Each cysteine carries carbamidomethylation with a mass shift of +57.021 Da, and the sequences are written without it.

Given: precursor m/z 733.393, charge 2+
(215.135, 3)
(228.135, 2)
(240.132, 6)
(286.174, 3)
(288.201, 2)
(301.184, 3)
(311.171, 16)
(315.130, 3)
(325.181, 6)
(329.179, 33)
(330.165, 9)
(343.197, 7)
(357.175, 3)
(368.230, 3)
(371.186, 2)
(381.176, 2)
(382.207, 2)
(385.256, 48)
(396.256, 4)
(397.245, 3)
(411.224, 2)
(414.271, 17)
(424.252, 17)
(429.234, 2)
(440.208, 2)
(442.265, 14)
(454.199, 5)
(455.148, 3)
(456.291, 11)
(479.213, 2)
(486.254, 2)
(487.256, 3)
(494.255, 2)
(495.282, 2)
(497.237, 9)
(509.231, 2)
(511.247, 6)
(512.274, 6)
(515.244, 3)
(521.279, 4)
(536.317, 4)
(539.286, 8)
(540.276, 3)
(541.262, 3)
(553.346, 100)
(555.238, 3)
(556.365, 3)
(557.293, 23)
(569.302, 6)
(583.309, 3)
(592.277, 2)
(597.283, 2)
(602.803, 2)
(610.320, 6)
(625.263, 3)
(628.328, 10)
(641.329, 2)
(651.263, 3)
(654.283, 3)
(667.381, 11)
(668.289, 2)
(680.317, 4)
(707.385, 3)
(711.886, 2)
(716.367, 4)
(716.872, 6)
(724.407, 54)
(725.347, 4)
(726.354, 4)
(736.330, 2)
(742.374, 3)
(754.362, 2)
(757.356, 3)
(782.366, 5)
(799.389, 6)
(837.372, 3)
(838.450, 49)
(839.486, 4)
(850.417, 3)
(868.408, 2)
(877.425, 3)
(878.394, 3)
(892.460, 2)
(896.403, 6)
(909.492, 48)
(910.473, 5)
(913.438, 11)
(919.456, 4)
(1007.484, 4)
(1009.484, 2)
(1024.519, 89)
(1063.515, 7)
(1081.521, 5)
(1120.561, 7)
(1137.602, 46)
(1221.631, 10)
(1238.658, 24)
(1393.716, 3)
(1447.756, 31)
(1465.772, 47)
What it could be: {"AGVTLDANGNPAPLR": 0.99}
Formula: C62H104N20O21; Theoretical neutral mass: 1464.7685 Da; Share of listed intensity explained: 78%; Backbone bonds with an ion: 11 of 14; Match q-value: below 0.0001; Source protein: Membrane protein insertase YidC (yidC, B8H1E8); Measured neutral mass: 1464.771 Da; Order not shown by the fragments: A1-V3, L14-R15
Labelled peaks: {"553.35": "y5", "1024.52": "y10", "724.41": "y7", "838.45": "y8", "909.49": "y9", "385.26": "y3", "1465.77": "precursor", "1137.60": "y11", "329.18": "b4", "1238.66": "y12", "557.29": "b6", "424.25": "b5-H2O", "414.27": "a5", "311.17": "b4-H2O", "442.27": "b5", "456.29": "y4", "913.44": "b10", "667.38": "y6", "1221.63": "y12-NH3", "628.33": "b7", "330.17": "internal TLD", "539.29": "b6-H2O", "1063.52": "b12-H2O", "1120.56": "y11-NH3", "799.39": "b9", "896.40": "b10-NH3", "610.32": "b7-H2O", "569.30": "y11 2+", "1081.52": "b12", "782.37": "b9-NH3", "725.35": "b8-NH3", "536.32": "y5-NH3", "1007.48": "y10-NH3", "368.23": "y3-NH3", "301.18": "a4", "742.37": "b8", "707.39": "y7-NH3", "228.14": "b3", "429.23": "internal VTLD", "892.46": "y9-NH3", "288.20": "y2", "411.22": "y8-NH3 2+"}

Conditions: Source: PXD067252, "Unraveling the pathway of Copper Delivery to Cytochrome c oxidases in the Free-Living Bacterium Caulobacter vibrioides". Source organism: Caulobacter vibrioides NA1000. Recorded for this sample: strain: NA1000; material: whole cells. Proteolysis was carried out with trypsin. The measurements were made on timsTOF Pro.